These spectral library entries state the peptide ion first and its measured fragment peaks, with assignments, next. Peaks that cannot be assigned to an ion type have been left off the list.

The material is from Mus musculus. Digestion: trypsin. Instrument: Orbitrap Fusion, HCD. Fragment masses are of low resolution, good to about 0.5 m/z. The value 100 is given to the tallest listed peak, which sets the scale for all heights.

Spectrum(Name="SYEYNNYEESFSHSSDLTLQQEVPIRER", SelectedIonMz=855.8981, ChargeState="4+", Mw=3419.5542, masses=np.array([136.1,175.1,223.1,251.1,380.2,741.6,743.8,787.1,799.2,829.9,884.2,886.2,922.4,954.7,960.4,998.1,1009.4,1014.6,1057.8,1115.3,1179.9,1244.3,1325.8]), heights=np.array([26,12,100,44,25,17,27,31,16,36,39,33,67,42,72,35,28,51,68,34,29,32,15]), ion=["immonium Y","y1","a2","b2","b3","y12++","y19+++","y20+++","y13++","y21+++","y22+++","y15++","y23+++","y16++","y24+++","y17++","y8-NH3","y25+++","y26+++","y19++","y20++","y21++","y22++"])
How sure: firm, 99%

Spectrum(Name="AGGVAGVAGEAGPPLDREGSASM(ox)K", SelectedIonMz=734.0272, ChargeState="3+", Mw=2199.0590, masses=np.array([129.2,147.1,186.2,285.2,356.3,413.3,512.3,583.5,652.5,681.1,716.6,809.6,845.2,923.2,958.7]), heights=np.array([41,11,21,26,14,18,12,13,24,23,32,57,100,84,89]), ion=["b2","y1","b3","b4","b5","b6","b7","b8","y12++","y13++","y14++","y16++","y17++","y19++","y20++"])
How sure: firm, 99%